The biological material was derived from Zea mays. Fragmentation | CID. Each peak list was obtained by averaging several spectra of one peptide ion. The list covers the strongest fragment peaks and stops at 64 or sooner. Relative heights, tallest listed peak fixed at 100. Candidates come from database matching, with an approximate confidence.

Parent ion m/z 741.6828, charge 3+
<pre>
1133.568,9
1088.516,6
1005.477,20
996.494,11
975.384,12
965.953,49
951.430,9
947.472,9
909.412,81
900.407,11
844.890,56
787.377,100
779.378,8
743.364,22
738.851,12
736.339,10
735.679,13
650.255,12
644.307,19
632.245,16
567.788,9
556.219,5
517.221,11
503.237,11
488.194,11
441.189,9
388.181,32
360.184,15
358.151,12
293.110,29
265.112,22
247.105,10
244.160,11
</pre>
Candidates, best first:
- EYIEDPDEVKPEGYDSIPK | firm, 99%
Formula: C99H147N21O37
Theoretical neutral mass: 2222.0267 Da
Peak annotations:
<pre>
1133.568,9 "y10"
1088.516,6 "?"
1005.477,20 "y9"
996.494,11 "?"
975.384,12 "?"
965.953,49 "y17++"
951.430,9 "?"
947.472,9 "?"
909.412,81 "y16++"
900.407,11 "y16-H2O++"
844.890,56 "y15++"
787.377,100 "y14++"
779.378,8 "y7"
743.364,22 "?"
738.851,12 "y13++"
736.339,10 "?"
735.679,13 "?"
650.255,12 "b5"
644.307,19 "y17+++"
632.245,16 "b5-H2O"
567.788,9 "?"
556.219,5 "?"
517.221,11 "b4-H2O"
503.237,11 "y9++"
488.194,11 "?"
441.189,9 "internal PDEV"
388.181,32 "b3-H2O"
360.184,15 "?"
358.151,12 "internal IED"
293.110,29 "b2"
265.112,22 "a2"
247.105,10 "?"
244.160,11 "y2"
</pre>